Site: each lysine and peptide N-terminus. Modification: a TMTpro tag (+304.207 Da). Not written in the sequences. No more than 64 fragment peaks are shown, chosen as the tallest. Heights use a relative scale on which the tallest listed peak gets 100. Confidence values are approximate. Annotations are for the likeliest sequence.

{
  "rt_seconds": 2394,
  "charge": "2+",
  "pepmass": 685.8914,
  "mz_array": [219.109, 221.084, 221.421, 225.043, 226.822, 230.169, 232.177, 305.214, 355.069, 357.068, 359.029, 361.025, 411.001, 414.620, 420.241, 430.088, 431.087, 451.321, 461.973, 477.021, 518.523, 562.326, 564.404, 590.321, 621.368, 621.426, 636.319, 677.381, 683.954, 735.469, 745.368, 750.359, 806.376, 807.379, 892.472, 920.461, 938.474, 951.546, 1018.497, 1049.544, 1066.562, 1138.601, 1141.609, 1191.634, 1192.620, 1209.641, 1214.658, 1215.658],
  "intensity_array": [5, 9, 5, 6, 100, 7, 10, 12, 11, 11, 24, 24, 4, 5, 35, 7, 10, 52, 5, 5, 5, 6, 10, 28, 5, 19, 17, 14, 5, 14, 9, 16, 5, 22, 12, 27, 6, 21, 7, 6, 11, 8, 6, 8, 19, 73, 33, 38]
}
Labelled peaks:
305.214	whole tag
420.241	b1
451.321	y1
564.404	y2
621.426	y3
636.319	b3
677.381	prec-NH3^2+
735.469	y4
750.359	b4
807.379	b5
892.472	a6
920.461	b6
951.546	y6
Leading candidate: DSENGIK
Certainty: 98%
Monoisotopic mass: 1369.7698 Da | Matched intensity: 34% | Cleavages seen: 5 of 6 | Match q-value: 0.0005 | Protein match: Adventurous gliding motility protein U (agmU, Q6MMZ1) | Protein's organism: Bdellovibrio bacteriovorus | Stretches of unproven order: S2-E3

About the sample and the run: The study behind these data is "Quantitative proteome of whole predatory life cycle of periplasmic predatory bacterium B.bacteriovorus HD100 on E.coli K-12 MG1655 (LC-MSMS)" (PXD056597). The sample material stems from Bdellovibrio bacteriovorus HD100. Sample details: strain: HD100 and K-12 MG1655; material: cell pellet; genotype: wild type; medium: Ca/HEPES buffer. The protease used was trypsin. Measured on Orbitrap Fusion Lumos.